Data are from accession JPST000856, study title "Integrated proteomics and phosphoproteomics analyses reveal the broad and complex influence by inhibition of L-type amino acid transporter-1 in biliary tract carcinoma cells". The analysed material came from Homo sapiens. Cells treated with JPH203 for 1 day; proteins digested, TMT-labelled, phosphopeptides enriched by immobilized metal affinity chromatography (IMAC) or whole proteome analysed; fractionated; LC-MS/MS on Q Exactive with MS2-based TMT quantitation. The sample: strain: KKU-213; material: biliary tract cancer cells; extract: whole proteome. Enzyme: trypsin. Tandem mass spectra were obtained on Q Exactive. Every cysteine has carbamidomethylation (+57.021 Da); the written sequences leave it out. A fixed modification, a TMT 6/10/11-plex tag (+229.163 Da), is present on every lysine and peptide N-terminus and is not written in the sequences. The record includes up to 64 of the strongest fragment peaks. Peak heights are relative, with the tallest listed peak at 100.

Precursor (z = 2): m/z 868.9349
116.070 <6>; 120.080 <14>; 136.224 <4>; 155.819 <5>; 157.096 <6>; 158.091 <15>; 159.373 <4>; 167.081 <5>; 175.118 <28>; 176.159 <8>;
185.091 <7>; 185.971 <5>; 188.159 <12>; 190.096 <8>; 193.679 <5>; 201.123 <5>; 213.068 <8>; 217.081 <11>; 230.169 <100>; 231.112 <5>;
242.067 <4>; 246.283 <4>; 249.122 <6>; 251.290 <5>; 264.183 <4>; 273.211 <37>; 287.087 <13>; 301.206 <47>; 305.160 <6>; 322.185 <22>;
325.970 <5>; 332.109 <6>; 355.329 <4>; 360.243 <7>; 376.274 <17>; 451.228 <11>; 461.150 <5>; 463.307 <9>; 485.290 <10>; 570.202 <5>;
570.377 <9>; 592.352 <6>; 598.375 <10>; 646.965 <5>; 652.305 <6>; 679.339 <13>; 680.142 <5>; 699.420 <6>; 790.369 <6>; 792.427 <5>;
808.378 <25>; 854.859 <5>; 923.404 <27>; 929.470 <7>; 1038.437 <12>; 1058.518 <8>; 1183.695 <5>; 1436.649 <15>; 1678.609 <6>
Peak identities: {"y1": 175.118, "y2": 322.185, "y3": 451.228, "y5": 679.339, "y6": 808.378, "y7": 923.404, "y8": 1038.437, "y12": 1436.649, "b1": 301.206, "b3": 485.290, "b4": 598.375, "b5": 699.420, "b7": 929.470, "b8": 1058.518, "y1-17": 158.091, "y2-17": 305.160, "y6-18": 790.369, "a1": 273.211, "a4": 570.377, "int PS-28": 157.096, "int PS-18": 167.081, "int PS": 185.091, "int SL": 201.123, "int TN[Deamidated]": 217.081, "int TN[Deamidated]D": 332.109, "int TN[Deamidated]DE": 461.150, "Imm-F": 120.080, "intact tag": 230.169}
Peptide matches:
  APSLTN[Deamidated]DEVEEFR | 0.99
Monoisotopic mass: 1735.8467 Da; Protein match: Probable ATP-dependent RNA helicase DDX10 (DDX10, Q13206); Location: 537-549; Residues the ladder does not order: P2-S3, V9-E10